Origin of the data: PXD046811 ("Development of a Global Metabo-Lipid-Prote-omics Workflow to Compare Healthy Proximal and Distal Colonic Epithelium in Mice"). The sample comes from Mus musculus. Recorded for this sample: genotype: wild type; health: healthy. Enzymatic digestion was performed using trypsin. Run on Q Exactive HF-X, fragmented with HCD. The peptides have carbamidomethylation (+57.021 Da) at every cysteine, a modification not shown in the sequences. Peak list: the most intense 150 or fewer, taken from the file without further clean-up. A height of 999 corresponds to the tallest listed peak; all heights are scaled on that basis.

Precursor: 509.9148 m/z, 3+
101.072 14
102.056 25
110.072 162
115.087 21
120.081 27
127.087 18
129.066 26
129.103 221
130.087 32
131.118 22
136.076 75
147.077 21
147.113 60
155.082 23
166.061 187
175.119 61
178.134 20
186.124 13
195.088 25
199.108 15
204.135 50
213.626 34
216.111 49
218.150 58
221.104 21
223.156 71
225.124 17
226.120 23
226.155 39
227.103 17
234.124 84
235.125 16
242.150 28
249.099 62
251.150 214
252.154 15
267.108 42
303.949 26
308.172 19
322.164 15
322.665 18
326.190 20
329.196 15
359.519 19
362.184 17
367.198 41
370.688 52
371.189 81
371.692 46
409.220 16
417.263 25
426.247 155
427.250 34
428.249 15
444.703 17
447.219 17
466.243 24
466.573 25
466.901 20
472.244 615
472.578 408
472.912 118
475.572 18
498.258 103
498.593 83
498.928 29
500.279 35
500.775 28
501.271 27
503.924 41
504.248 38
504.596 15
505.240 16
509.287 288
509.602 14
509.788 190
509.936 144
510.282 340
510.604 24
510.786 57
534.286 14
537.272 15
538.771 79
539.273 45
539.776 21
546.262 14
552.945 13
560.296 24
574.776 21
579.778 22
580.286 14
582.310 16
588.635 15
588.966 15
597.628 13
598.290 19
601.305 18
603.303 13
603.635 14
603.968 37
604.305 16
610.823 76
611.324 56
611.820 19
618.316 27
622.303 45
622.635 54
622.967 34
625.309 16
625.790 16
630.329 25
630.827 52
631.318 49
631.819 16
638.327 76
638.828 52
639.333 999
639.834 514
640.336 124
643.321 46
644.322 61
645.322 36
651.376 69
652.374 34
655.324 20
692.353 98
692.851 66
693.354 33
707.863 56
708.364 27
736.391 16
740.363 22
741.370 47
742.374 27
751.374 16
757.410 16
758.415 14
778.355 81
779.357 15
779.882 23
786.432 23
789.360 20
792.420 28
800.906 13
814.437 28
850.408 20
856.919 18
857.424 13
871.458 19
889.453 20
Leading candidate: EHLTDEDKLNN[Deamidated]AK
How sure: 60%
Not ruled out: EHLTDEDKLN[Deamidated]NAK (20%); another sequence or form (20%)
Annotation, taking the likeliest candidate: 147.113 y1, 218.150 y2, 447.219 y4, 574.776 y10 2+, 631.318 y11 2+, 466.901 y12 3+, 267.108 b2, 598.290 b10 2+, 129.103 y1-H2O, 130.087 y1-NH3, 249.099 b2-H2O, 362.184 b3-H2O, 102.056 a1, 110.072 H immonium, 631.819 y11 2+ 13C